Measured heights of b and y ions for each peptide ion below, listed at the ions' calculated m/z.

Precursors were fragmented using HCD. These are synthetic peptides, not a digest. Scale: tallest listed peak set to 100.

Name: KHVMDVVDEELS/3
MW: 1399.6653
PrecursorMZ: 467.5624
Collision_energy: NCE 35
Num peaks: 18
106.0499 100 y1
110.0706 17 immonium H
219.1339 14 y2
266.1612 9 b2
306.1521 10 b5^2+
355.6863 8 b6^2+
365.2296 12 b3
405.2206 5 b7^2+
462.7340 23 b8^2+
496.2701 5 b4
527.2553 6 b9^2+
591.7766 2 b10^2+
611.2970 17 b5
710.3654 19 b6
809.4338 11 b7
924.4608 11 b8
1053.5034 11 b9
1182.5459 4 b10

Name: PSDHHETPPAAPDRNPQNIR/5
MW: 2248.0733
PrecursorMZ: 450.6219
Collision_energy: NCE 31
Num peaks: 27
175.1190 7 y1
185.0921 2 b2
288.2030 1 y2
300.1190 1 b3
301.1315 1 b8^3+
314.1823 5 y5^2+
352.1433 1 b6^2+
370.5319 24 y9^3+
371.2037 5 y6^2+
402.2459 5 y3
402.6672 11 b7^2+
437.1779 2 b4
449.2543 12 y7^2+
450.2408 13 y12^3+
451.1936 21 b8^2+
499.7200 10 b9^2+
506.7678 11 y8^2+
530.3045 2 y4
535.2385 16 b10^2+
555.2941 100 y9^2+
574.2368 2 b5
590.8127 13 y10^2+
626.3312 6 y11^2+
627.3573 5 y5
703.2794 2 b6
741.4002 2 y6
804.3271 6 b7

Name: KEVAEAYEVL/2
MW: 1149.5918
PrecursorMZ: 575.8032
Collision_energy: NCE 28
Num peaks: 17
132.1019 24 y1
231.1703 22 y2
258.1448 1 b2
314.6687 1 b6^2+
357.2133 4 b3
360.2129 1 y3
396.2003 3 b7^2+
428.2504 3 b4
460.7216 4 b8^2+
510.2558 1 b9^2+
523.2762 1 y4
557.2930 10 b5
594.3134 1 y5
628.3301 29 b6
791.3934 29 b7
920.4360 100 b8
1019.5044 25 b9

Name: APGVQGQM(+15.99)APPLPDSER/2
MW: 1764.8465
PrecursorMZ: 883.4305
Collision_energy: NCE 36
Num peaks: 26
169.0972 10 b2
175.1190 15 y1
226.1186 20 b3
304.1616 2 y2
325.1870 12 b4
391.1936 46 y3
453.2456 8 b5
455.7351 8 y8^2+
491.2536 1 y9^2+
506.2205 3 y4
510.2671 3 b6
603.2733 50 y5
638.3256 4 b7
716.3574 4 y6
785.3610 5 b8
813.4101 21 y7
847.9120 1 y16^2+
856.3982 4 b9
910.4629 100 y8
981.5000 26 y9
1128.5354 5 y10
1163.5878 1 b12
1256.5940 1 y11
1313.6155 7 y12
1441.6740 2 y13
1597.7639 1 y15

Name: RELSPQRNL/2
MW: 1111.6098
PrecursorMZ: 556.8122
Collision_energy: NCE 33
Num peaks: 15
132.1019 3 y1
246.1448 11 y2
286.1510 20 b2
356.1928 4 b6^2+
399.2350 21 b3
402.2459 7 y3
434.2434 100 b7^2+
486.2671 94 b4
491.2649 40 b8^2+
583.3198 5 b5
627.3573 33 y5
711.3784 51 b6
714.3893 35 y6
827.4734 53 y7
956.5160 45 y8

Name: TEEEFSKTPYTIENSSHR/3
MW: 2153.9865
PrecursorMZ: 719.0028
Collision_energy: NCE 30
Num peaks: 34
175.1190 26 y1
231.0975 100 b2
300.6461 6 y5^2+
312.1779 7 y2
360.1401 27 b3
365.1674 8 y6^2+
399.2099 15 y3
421.7094 17 y7^2+
472.2332 12 y8^2+
476.7166 5 b8^2+
486.2419 23 y4
489.1827 19 b4
525.2429 7 b9^2+
553.7649 7 y9^2+
600.2849 58 y5
602.2913 34 y10^2+
606.7746 4 b10^2+
652.8151 13 y11^2+
657.2985 5 b11^2+
716.8626 9 y12^2+
729.3275 92 y6
760.3786 19 y13^2+
833.9128 23 y14^2+
842.4115 42 y7
851.3781 9 b7
898.4341 20 y15^2+
943.4592 37 y8
952.4258 21 b8
962.9554 31 y16^2+
1106.5225 6 y9
1203.5753 51 y10
1212.5419 5 b10
1304.6229 13 y11
1313.5896 5 b11

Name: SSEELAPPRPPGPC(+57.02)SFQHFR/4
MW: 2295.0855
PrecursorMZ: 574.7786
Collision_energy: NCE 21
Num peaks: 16
175.0713 6 b2
175.1190 1 y1
304.1139 2 b3
433.1565 7 b4
546.2406 7 b5
560.6123 100 y14^3+
584.2913 33 y15^3+
617.2777 7 b6
621.9860 5 y16^3+
665.0002 7 y17^3+
708.0144 5 y18^3+
791.8884 7 y13^2+
840.4148 13 y14^2+
855.4012 1 b16^2+
875.9333 3 y15^2+
932.4754 1 y16^2+

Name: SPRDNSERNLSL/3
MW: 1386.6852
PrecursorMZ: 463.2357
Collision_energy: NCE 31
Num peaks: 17
132.1019 34 y1
185.0921 1 b2
219.1339 15 y2
285.6352 1 b5^2+
329.1512 1 b6^2+
341.1932 1 b3
456.2201 5 b4
471.7230 12 b8^2+
528.7445 100 b9^2+
570.2631 5 b5
585.2865 51 b10^2+
628.8026 62 b11^2+
650.8339 3 y11^2+
657.2951 3 b6
731.4046 3 y6
786.3376 3 b7
818.4366 1 y7

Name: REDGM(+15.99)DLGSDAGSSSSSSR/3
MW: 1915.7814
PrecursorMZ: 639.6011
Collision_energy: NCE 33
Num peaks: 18
360.6345 19 b6^2+
436.2150 15 y4
445.6873 20 b8^2+
489.2033 11 b9^2+
523.2471 25 y5
546.7167 16 b10^2+
605.2348 15 b5
610.2791 38 y6
697.3111 32 y7
720.2617 87 b6
754.3326 100 y8
825.3697 32 y9
833.3458 40 b7
890.3672 19 b8
940.3967 14 y10
1027.4287 13 y11
1084.4502 21 y12
1092.4263 23 b10

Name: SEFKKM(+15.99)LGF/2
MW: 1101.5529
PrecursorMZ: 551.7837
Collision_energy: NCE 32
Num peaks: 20
166.0863 42 y1
217.0819 100 b2
223.1077 34 y2
336.1918 5 y3
364.1503 7 b3
370.2122 10 y6^2+
384.1915 3 b6^2+
440.7335 5 b7^2+
443.7464 66 y7^2+
469.2442 7 b8^2+
483.2272 6 y4
492.2453 3 b4
508.2677 9 y8^2+
611.3221 31 y5
620.3402 10 b5
739.4171 32 y6
767.3756 8 b6
880.4597 7 b7
886.4855 38 y7
937.4811 7 b8

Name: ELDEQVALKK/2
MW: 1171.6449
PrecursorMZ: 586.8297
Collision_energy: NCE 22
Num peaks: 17
147.1128 50 y1
243.1339 48 b2
275.2078 40 y2
358.1609 20 b3
388.2918 23 y3
408.2529 26 y7^2+
459.3289 46 y4
465.7664 74 y8^2+
487.2035 12 b4
522.3084 71 y9^2+
558.3973 29 y5
686.4559 37 y6
714.3304 12 b6
785.3676 18 b7
815.4985 36 y7
898.4517 25 b8
930.5255 100 y8

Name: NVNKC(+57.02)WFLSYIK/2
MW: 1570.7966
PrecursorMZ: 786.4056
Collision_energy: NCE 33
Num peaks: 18
147.1128 100 y1
214.1186 94 b2
260.1969 64 y2
328.1616 29 b3
423.2602 40 y3
475.2211 12 b7^2+
510.2922 65 y4
616.2872 18 b5
622.8284 24 y9^2+
623.3763 31 y5
679.8499 51 y10^2+
729.3841 16 y11^2+
770.4447 32 y6
802.3665 15 b6
956.5240 38 y7
1116.5547 94 y8
1244.6497 34 y9
1358.6925 56 y10

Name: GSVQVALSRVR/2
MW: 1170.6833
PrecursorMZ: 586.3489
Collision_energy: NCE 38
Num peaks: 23
145.0608 12 b2
175.1190 87 y1
244.1292 41 b3
274.1874 21 y2
315.7059 5 y5^2+
351.2245 17 y6^2+
372.1878 41 b4
400.7587 23 y7^2+
430.2885 8 y3
464.7880 61 y8^2+
471.2562 10 b5
514.3222 46 y9^2+
517.3205 26 y4
542.2933 7 b6
557.8382 20 y10^2+
630.4045 31 y5
655.3774 7 b7
701.4417 100 y6
800.5101 62 y7
898.5105 32 b9
928.5687 38 y8
997.5789 12 b10
1027.6371 1 y9

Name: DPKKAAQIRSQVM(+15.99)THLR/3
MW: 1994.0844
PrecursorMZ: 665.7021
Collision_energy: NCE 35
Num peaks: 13
175.1190 26 y1
213.0870 9 b2
288.2030 3 y2
341.1819 4 b3
526.3096 4 y4
540.3140 4 b5
628.8483 3 y10^2+
692.8775 4 y11^2+
728.3961 26 y12^2+
763.9146 77 y13^2+
827.9621 100 y14^2+
892.0096 20 y15^2+
987.5040 3 y8